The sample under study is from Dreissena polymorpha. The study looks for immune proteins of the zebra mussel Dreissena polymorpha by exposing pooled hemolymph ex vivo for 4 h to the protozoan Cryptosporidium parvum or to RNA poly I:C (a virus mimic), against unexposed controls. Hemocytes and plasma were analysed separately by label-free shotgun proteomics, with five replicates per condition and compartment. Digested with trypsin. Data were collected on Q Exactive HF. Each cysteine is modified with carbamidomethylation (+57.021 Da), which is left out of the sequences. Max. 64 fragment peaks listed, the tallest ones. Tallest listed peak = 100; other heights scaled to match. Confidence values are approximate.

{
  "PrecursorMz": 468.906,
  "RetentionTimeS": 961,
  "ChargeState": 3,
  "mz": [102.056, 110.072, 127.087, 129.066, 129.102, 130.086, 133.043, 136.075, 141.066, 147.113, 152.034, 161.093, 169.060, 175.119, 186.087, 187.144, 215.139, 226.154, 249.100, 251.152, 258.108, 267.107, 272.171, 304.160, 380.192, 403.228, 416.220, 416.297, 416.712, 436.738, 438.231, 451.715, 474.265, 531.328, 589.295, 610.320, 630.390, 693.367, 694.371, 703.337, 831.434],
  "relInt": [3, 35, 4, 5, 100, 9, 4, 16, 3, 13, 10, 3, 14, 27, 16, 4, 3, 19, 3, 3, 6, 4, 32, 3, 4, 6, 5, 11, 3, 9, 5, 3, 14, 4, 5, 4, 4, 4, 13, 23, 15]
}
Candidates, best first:
1) GQSSTIKNDAVER | near certain
Modifications: none; Formula: C56H97N19O23; Theoretical neutral mass: 1403.7005 Da; Explained intensity: 29%; Backbone bonds with an ion: 8 of 12; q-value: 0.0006; Protein: V-SNARE coiled-coil homology domain-containing protein (DPMN_100117, A0A9D4LGW5); Stretches of unproven order: G1-Q2, S3-I6
Peaks accounted for: {"immonium E": 102.056, "b2-NH3": 169.060, "y1": 175.119, "b2": 186.087, "y2": 304.160, "y3": 403.228, "y7^2+": 416.220, "y4": 474.265, "y5": 589.295, "y11^2+": 610.320, "y6": 703.337, "y7": 831.434}